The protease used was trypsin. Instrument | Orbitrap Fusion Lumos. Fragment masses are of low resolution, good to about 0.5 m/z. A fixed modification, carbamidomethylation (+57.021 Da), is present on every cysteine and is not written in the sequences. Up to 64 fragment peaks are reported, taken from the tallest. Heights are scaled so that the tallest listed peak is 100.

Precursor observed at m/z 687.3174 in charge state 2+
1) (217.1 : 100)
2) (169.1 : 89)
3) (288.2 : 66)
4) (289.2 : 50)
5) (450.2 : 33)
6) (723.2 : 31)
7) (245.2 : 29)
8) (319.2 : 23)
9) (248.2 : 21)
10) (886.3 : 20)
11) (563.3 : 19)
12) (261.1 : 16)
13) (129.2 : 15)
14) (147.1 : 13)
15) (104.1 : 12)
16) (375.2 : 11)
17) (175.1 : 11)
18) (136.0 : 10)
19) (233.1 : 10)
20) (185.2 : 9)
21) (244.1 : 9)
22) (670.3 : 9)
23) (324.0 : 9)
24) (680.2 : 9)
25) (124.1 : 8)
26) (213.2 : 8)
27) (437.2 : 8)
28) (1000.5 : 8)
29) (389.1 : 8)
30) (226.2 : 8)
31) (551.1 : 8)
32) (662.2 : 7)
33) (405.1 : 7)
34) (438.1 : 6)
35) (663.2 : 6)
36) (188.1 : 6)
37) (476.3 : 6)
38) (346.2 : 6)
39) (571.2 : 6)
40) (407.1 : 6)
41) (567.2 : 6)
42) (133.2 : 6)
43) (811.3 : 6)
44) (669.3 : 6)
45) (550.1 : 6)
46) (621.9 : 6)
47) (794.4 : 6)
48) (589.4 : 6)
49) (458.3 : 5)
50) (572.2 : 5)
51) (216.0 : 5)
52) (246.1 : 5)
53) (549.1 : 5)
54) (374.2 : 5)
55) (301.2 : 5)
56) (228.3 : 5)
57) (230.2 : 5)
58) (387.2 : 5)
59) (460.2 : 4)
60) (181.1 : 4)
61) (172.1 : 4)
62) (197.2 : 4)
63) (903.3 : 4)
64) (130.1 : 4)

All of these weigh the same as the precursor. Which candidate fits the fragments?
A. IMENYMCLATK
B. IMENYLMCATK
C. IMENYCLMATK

Select C (IMENYCLMATK).

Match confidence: almost certain
Assigned peaks: y1 +K 147.1, y2 +T 248.2, y3 +A 319.2, y4 +M 450.2, y5 +L 563.3, y6 +C 723.2, y7 +Y 886.3, y8 +N 1000.5, b2 +IM 245.2, b3 +E 374.2, b6 +NYC 811.3, y2-H2O 230.2, y3-H2O 301.2, b6-NH3 794.4, a2 217.1, a3 346.2, a4 460.2, M immonium 104.1, Y immonium 136.0